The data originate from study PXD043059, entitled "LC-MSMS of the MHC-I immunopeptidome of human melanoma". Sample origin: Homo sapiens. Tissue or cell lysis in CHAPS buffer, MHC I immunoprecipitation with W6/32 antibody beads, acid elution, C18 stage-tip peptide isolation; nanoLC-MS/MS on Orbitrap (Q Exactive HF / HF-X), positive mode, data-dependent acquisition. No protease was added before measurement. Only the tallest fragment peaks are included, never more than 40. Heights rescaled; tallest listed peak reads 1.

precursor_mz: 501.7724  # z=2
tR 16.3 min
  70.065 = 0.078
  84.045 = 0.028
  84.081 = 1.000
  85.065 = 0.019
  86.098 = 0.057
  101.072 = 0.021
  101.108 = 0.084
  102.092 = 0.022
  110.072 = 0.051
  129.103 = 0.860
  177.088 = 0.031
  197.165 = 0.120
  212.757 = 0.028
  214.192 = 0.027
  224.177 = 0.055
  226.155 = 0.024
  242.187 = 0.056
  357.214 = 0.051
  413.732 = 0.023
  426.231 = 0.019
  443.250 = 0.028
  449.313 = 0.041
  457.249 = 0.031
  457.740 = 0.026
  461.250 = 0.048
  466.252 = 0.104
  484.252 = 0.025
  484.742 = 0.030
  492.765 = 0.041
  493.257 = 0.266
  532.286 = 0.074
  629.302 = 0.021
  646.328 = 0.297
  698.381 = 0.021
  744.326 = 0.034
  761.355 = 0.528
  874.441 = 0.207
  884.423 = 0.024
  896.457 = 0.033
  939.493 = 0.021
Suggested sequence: KLDNARQSA
Confidence in the match: 99%
Competing matches: -
PTMs: none
Formula: C40H71N15O15
Theoretical neutral mass: 1001.5254 Da
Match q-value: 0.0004
Order not shown by the fragments: R6-Q7
Matched peaks:
mz,ion
84.05,imm. Q-NH3
84.08,imm. K-NH3
86.10,imm. L/I
101.07,imm. Q
101.11,a(1)
177.09,y(2)
214.19,a(2)
224.18,b(2)-H2O
242.19,b(2)
357.21,b(3)
413.73,b(7)++
457.25,b(8)++
461.25,y(4)
492.77,p-H2O++
493.26,p-NH3++
532.29,y(5)
629.30,y(6)-NH3
646.33,y(6)
744.33,y(7)-NH3
761.36,y(7)
874.44,y(8)
896.46,b(8)-NH3